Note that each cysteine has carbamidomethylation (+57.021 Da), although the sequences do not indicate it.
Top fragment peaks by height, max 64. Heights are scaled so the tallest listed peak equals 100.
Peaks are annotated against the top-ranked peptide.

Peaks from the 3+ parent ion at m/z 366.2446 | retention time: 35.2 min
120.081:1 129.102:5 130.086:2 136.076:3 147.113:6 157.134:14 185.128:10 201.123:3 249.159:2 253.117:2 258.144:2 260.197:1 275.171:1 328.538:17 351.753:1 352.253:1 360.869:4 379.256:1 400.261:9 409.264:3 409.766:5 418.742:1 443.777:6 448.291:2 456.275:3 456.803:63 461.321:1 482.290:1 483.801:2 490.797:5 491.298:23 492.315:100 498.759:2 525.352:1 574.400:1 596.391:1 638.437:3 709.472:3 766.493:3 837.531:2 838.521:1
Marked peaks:
y_1-H2O 129.102
y_1-NH3 130.086
y_1 147.113
a_2 157.134
b_2 185.128
y_2-NH3 258.144
y_2 275.171
y_7++ 400.261
y_8-NH3++ 448.291
y_8++ 456.803
b_5 525.352
b_6 596.391
b_7 709.472
Matches:
1. LAIARALLQK 0.99
Molecular formula: C50H93N15O12
Mass error: -0.8 ppm
Share of listed intensity explained: 37%
Neutral mass: 1095.712 Da
Order not shown by the fragments: L1-A2, A4-R5

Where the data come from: Sample details: run type: standard. Ions fragmented via HCD. Material: synthetic peptides.